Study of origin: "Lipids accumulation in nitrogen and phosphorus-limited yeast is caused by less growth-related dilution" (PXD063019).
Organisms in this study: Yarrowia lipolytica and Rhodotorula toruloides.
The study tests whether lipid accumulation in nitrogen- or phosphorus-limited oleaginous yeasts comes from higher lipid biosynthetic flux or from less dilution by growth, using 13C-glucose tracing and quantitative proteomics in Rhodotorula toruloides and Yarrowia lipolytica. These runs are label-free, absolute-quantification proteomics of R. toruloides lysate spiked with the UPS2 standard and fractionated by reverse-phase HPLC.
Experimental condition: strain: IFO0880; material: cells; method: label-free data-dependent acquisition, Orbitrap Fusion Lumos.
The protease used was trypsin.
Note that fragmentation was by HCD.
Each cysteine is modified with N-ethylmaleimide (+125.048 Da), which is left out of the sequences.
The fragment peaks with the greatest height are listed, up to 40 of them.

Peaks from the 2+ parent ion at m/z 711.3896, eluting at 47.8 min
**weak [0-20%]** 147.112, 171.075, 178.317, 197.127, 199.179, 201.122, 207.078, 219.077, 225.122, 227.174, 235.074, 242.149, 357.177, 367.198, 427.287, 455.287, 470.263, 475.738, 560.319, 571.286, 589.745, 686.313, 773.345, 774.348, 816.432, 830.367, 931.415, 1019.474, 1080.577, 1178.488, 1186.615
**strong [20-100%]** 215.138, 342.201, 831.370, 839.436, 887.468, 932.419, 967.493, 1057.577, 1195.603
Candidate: ILDIQPTSIHER
Probability correct: 90%
Modifications: none
Formula: C62H104N18O20
Calculated mass: 1420.7674 Da
Bonds covered: 4 of 11
Measured neutral mass: 1420.765 Da
Labelled peaks: 839.436: y7+; 342.201: b3+; 967.493: y8+; 1195.603: y10+; 199.179: a2+; 227.174: b2+; 475.738: y8-NH3++; 427.287: a4+; 357.177: int. DIQ; 1080.577: y9+; 470.263: int. LDIQ; 455.287: b4+
Looks chimeric with: M(ox)SEGLAQQWGAVK (2+), giving 147.112: y1+; 235.074: b2+; 560.319: y5+; 816.432: y7+; 887.468: y8+; 1057.577: y10+; 1186.615: y11+